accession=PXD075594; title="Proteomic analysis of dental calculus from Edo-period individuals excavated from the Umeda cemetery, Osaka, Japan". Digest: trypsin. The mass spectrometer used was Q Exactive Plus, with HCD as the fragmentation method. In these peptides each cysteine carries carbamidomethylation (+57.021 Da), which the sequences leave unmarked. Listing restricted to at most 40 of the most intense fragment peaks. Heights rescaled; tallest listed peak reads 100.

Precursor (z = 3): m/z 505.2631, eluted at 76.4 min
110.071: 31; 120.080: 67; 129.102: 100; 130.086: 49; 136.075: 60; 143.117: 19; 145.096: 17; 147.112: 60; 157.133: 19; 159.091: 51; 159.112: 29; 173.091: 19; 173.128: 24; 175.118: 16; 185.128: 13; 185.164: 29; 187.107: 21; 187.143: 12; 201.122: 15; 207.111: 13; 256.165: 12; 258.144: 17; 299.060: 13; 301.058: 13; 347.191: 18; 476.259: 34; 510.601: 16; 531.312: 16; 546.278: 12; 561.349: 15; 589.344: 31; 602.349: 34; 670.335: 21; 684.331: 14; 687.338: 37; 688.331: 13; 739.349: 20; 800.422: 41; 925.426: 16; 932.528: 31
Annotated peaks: 147.112 [y1 +K], 739.349 [y5], 925.426 [y6 +W], 476.259 [b4], 589.344 [b5 +L], 546.278 [b8++ +WCR], 684.331 [b10++ +FE], 129.102 [y1-H2O], 130.086 [y1-NH3], 258.144 [y2-H2O], 670.335 [y10-H2O++], 561.349 [a5], 120.080 [imm. F], 159.091 [imm. W]
Leading candidate: RFTALWCRFEK, 99%
Elemental formula: C70H104N20O16S
Calculated monoisotopic mass: 1512.7660 Da
Mass error: +1.0 ppm
Bond coverage: 5 of 10
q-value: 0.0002
Residues whose order the peaks leave open: R1-A4, C7-R8, F9-E10
Probably mixed in: SVNRTELIAAIAEK/3 at m/z 505.62, with 187.107 [b2], 347.191 [y3], 531.312 [y5], 602.349 [y6], 687.338 [b6], 800.422 [b7]